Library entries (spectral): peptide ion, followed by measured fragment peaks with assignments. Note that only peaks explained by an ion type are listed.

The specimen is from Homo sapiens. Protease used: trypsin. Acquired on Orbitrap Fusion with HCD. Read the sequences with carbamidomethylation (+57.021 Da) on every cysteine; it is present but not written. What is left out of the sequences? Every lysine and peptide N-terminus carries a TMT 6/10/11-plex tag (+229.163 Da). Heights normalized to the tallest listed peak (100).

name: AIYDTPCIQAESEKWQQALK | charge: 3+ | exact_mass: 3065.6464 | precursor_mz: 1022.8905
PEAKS
* pic 230.170 / 71 (tag ion)
* pic 258.090 / 7 (int PC)
* pic 273.212 / 11 (a1)
* pic 301.207 / 39 (b1)
* pic 376.275 / 35 (y1)
* pic 386.296 / 9 (a2)
* pic 414.291 / 37 (b2)
* pic 489.359 / 14 (y2)
* pic 499.235 / 5 (int PCIQ)
* pic 549.358 / 5 (a3)
* pic 560.396 / 19 (y3)
* pic 577.354 / 14 (b3)
* pic 680.430 / 14 (y7++)
* pic 688.454 / 15 (y4)
* pic 692.382 / 100 (b4)
* pic 765.437 / 4 (a5)
* pic 775.421 / 4 (b5-H2O)
* pic 788.466 / 21 (y9++)
* pic 793.430 / 48 (b5)
* pic 799.489 / 4 (y5-NH3)
* pic 816.514 / 22 (y5)
* pic 852.985 / 4 (y10++)
* pic 888.500 / 12 (y11++)
* pic 889.005 / 14 (y11++ 13C)
* pic 944.028 / 6 (y12-NH3++)
* pic 952.537 / 11 (y12++)
* pic 1002.596 / 31 (y6)
* pic 1009.077 / 5 (y13++)
* pic 1016.884 / 18 (prec-H2O+++)
* pic 1017.221 / 41 (prec-NH3+++)
* pic 1033.039 / 18 (b14++)
* pic 1050.508 / 14 (b7)
* pic 1126.079 / 18 (b15++)
* pic 1137.619 / 57 (y15++)
* pic 1163.598 / 10 (b8)
* pic 1179.630 / 11 (y16-NH3++)
* pic 1188.143 / 53 (y16++)
* pic 1190.106 / 19 (b16++)
* pic 1237.157 / 4 (y17-NH3++)
* pic 1245.645 / 12 (y17++)
* pic 1254.144 / 11 (b17++)
* pic 1289.657 / 11 (b18++)
* pic 1327.186 / 23 (y18++)
* pic 1346.196 / 15 (b19++)
* pic 1359.860 / 7 (y7)
* pic 1362.695 / 6 (b10)
* pic 1383.727 / 7 (y19++)
* pic 1384.231 / 15 (y19++ 13C)
* pic 1491.740 / 8 (b11)
* pic 1575.918 / 9 (y9)
* pic 1704.955 / 4 (y10)
* pic 1707.811 / 5 (b13)
* pic 1776.001 / 8 (y11)
Assignment confidence: 0.99

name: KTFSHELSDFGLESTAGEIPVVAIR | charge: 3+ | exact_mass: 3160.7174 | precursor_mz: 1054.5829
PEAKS
* pic 110.071 / 4 (immonium H)
* pic 175.119 / 13 (y1)
* pic 197.128 / 4 (int PV)
* pic 230.170 / 7 (tag ion)
* pic 359.240 / 8 (y3)
* pic 367.233 / 4 (int PVVA)
* pic 458.309 / 5 (y4)
* pic 461.790 / 5 (b4++)
* pic 480.317 / 3 (int PVVAI)
* pic 521.314 / 4 (b5-H2O++)
* pic 530.321 / 20 (b5++)
* pic 587.427 / 7 (b1)
* pic 594.843 / 68 (b6++)
* pic 651.385 / 32 (b7++)
* pic 654.430 / 46 (y6)
* pic 685.896 / 7 (b8-H2O++)
* pic 686.395 / 8 (b8-H2O++ 13C)
* pic 694.900 / 16 (b8++)
* pic 743.409 / 8 (b9-H2O++)
* pic 743.909 / 9 (b9-H2O++ 13C)
* pic 752.414 / 100 (b9++)
* pic 767.515 / 18 (y7)
* pic 825.949 / 25 (b10++)
* pic 826.450 / 28 (b10++ 13C)
* pic 835.545 / 6 (b3)
* pic 845.454 / 4 (b11-H2O++)
* pic 845.955 / 8 (b11-H2O++ 13C)
* pic 854.459 / 60 (b11++)
* pic 854.961 / 70 (b11++ 13C)
* pic 896.560 / 7 (y8)
* pic 911.001 / 26 (b12++)
* pic 922.578 / 10 (b4)
* pic 953.580 / 41 (y9)
* pic 967.012 / 5 (b13-NH3++)
* pic 975.522 / 32 (b13++)
* pic 976.024 / 47 (b13++ 13C)
* pic 1010.034 / 9 (b14-H2O++)
* pic 1019.039 / 8 (b14++)
* pic 1019.539 / 11 (b14++ 13C)
* pic 1024.615 / 38 (y10)
* pic 1048.570 / 3 (prec-H2O+++)
* pic 1048.913 / 11 (prec-NH3+++)
* pic 1052.052 / 12 (y20++)
* pic 1059.639 / 8 (b5)
* pic 1060.554 / 6 (b15-H2O++)
* pic 1061.060 / 13 (b15-H2O++ 13C)
* pic 1096.073 / 4 (b16-H2O++)
* pic 1096.578 / 8 (b16-NH3++)
* pic 1105.080 / 3 (b16++)
* pic 1105.587 / 5 (b16++ 13C)
* pic 1125.663 / 25 (y11)
* pic 1188.677 / 9 (b6)
* pic 1198.114 / 7 (b18++)
* pic 1212.695 / 48 (y12)
* pic 1254.656 / 6 (b19++)
* pic 1255.156 / 11 (b19++ 13C)
* pic 1301.770 / 4 (b7)
* pic 1323.726 / 5 (y13-H2O)
* pic 1341.737 / 36 (y13)
* pic 1454.819 / 10 (y14)
* pic 1455.823 / 12 (y14 13C)
* pic 1511.843 / 25 (y15)
* pic 1512.845 / 29 (y15 13C)
* pic 1658.912 / 14 (y16)
* pic 1659.913 / 20 (y16 13C)
* pic 1773.945 / 6 (y17)
* pic 1860.973 / 8 (y18)
* pic 1861.970 / 14 (y18 13C)
* pic 1974.046 / 3 (y19)
* pic 1975.066 / 6 (y19 13C)
Assignment confidence: 0.99

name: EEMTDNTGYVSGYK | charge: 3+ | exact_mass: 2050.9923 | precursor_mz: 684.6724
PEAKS
* pic 102.055 / 3 (immonium E)
* pic 136.076 / 88 (immonium Y)
* pic 159.113 / 2 (int VS-CO)
* pic 187.108 / 6 (int VS)
* pic 193.097 / 7 (int GY-CO)
* pic 198.087 / 5 (int NT-H2O)
* pic 216.098 / 3 (int NT)
* pic 221.093 / 3 (int GY)
* pic 230.077 / 3 (int DN)
* pic 230.170 / 26 (tag ion)
* pic 235.144 / 5 (int YV-CO)
* pic 263.139 / 2 (int YV)
* pic 270.174 / 3 (y2++)
* pic 359.212 / 4 (b1)
* pic 376.276 / 54 (y1)
* pic 488.255 / 11 (b2)
* pic 539.340 / 32 (y2)
* pic 596.361 / 77 (y3)
* pic 619.296 / 22 (b3)
* pic 665.382 / 5 (y4-H2O)
* pic 702.337 / 4 (b4-H2O)
* pic 720.344 / 20 (b4)
* pic 764.452 / 3 (y5-H2O)
* pic 782.462 / 49 (y5)
* pic 817.363 / 3 (b5-H2O)
* pic 835.372 / 48 (b5)
* pic 921.422 / 3 (a6)
* pic 945.525 / 7 (y6)
* pic 949.415 / 28 (b6)
* pic 1002.546 / 9 (y7)
* pic 1022.463 / 4 (a7)
* pic 1032.458 / 4 (b7-H2O)
* pic 1050.462 / 15 (b7)
* pic 1079.489 / 2 (a8)
* pic 1089.473 / 9 (b8-H2O)
* pic 1090.467 / 11 (b8-NH3)
* pic 1107.484 / 100 (b8)
* pic 1242.551 / 12 (a9)
* pic 1270.547 / 25 (b9)
Assignment confidence: 0.99

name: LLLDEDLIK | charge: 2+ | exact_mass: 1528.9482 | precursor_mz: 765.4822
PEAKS
* pic 230.170 / 100 (tag ion)
* pic 315.259 / 37 (a1)
* pic 343.254 / 86 (b1)
* pic 358.161 / 2 (int LDE)
* pic 360.102 / 2 (int DED)
* pic 376.275 / 84 (y1)
* pic 428.342 / 9 (a2)
* pic 456.338 / 63 (b2)
* pic 473.189 / 2 (int LDED)
* pic 489.359 / 26 (y2)
* pic 541.427 / 3 (a3)
* pic 569.422 / 32 (b3)
* pic 602.444 / 71 (y3)
* pic 684.449 / 74 (b4)
* pic 717.472 / 24 (y4)
* pic 756.477 / 22 (prec-H2O++)
* pic 785.497 / 4 (a5)
* pic 813.492 / 16 (b5)
* pic 828.507 / 5 (y5-H2O)
* pic 846.515 / 55 (y5)
* pic 910.511 / 2 (b6-H2O)
* pic 928.520 / 93 (b6)
* pic 943.531 / 3 (y6-H2O)
* pic 944.520 / 4 (y6-NH3)
* pic 961.541 / 49 (y6)
* pic 1013.609 / 5 (a7)
* pic 1041.603 / 43 (b7)
* pic 1074.625 / 53 (y7)
* pic 1154.687 / 33 (b8)
* pic 1187.709 / 50 (y8)
Assignment confidence: 0.99